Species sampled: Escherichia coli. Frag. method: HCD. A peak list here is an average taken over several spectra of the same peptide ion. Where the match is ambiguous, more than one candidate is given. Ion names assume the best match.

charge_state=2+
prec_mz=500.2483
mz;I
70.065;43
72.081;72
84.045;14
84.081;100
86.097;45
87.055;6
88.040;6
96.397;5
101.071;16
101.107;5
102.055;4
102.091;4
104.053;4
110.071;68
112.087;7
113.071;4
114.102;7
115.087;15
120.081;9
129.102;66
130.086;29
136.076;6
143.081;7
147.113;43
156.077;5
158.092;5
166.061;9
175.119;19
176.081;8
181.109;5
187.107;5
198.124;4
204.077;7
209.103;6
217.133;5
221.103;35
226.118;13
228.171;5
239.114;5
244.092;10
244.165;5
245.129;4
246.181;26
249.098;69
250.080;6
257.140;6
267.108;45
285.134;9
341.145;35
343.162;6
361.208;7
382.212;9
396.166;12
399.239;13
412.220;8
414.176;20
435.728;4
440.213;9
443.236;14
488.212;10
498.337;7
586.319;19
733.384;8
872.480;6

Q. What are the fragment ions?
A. 84.081: imm(K-17) | 72.081: imm(V) | 249.098: b2-18 | 110.071: imm(H) | 129.102: y1-18 | 267.108: b2 | 70.065: imm(P) | 147.113: y1 | 341.145: int PQD | 130.086: y1-17 | 246.181: y2 | 414.176: b3 | 586.319: y5 | 101.071: imm(Q) | 84.045: imm(E-18) | 226.118: int PQ | 396.166: b3-18 | 244.092: int QD | 488.212: int FPQD | 120.081: imm(F) | 440.213: int PQDV | 285.134: int HF | 733.384: y6 | 361.208: y3 | 88.040: imm(D) | 343.162: int QDV | 257.140: int HF-28 | 101.107: imm(K) | 228.171: y2-18 | 217.133: int FP-28 | 239.114: a2 | 198.124: int PQ-28 | 102.055: a1 | 435.728: y7^2+ | 245.129: int FP

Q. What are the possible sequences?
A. EHFPQDVK
ID confidence: 99%

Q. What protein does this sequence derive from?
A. Ascorbate-specific PTS system EIIB component (ulaB, P69822), residues 94 to 101.

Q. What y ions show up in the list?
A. y1, y2, y3, y5, y6 and y7.

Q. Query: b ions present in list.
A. b2 and b3.

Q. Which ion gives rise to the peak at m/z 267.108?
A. At m/z 267.108 the ion is b2, which denotes the first 2 residues (EH), charge 1+.